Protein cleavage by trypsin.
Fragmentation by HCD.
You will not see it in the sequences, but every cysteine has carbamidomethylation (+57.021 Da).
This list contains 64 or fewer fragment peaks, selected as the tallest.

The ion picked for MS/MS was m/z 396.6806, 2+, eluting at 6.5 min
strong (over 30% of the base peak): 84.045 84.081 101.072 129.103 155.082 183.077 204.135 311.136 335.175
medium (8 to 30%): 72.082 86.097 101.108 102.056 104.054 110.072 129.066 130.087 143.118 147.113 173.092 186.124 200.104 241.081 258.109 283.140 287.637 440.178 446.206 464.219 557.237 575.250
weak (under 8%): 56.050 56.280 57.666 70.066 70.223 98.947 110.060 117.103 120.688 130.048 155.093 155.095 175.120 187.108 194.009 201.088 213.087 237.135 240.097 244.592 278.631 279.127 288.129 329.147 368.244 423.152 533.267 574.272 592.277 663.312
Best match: EAQEMGK, probability 0.99
Calculated monoisotopic mass: 791.3484 Da
Precursor mass error: -2.2 ppm
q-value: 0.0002
Observed mass: 791.347 Da
Interpreted peaks:
m/z 84.045: imm E-H2O
m/z 84.081: imm K-NH3
m/z 101.072: imm Q
m/z 101.108: imm K
m/z 102.056: a1
m/z 104.054: imm M
m/z 129.103: y1-H2O
m/z 130.087: y1-NH3
m/z 147.113: y1
m/z 173.092: a2
m/z 183.077: b2-H2O
m/z 186.124: y2-H2O
m/z 187.108: y2-NH3
m/z 200.104: internal AQ
m/z 201.088: b2
m/z 204.135: y2
m/z 240.097: internal QE-H2O
m/z 258.109: internal QE
m/z 287.637: y5-H2O++
m/z 288.129: y5-NH3++
m/z 311.136: b3-H2O
m/z 329.147: b3
m/z 335.175: y3
m/z 440.178: b4-H2O
m/z 446.206: y4-H2O
m/z 464.219: y4
m/z 574.272: y5-H2O
m/z 575.250: y5-NH3
m/z 592.277: y5
m/z 663.312: y6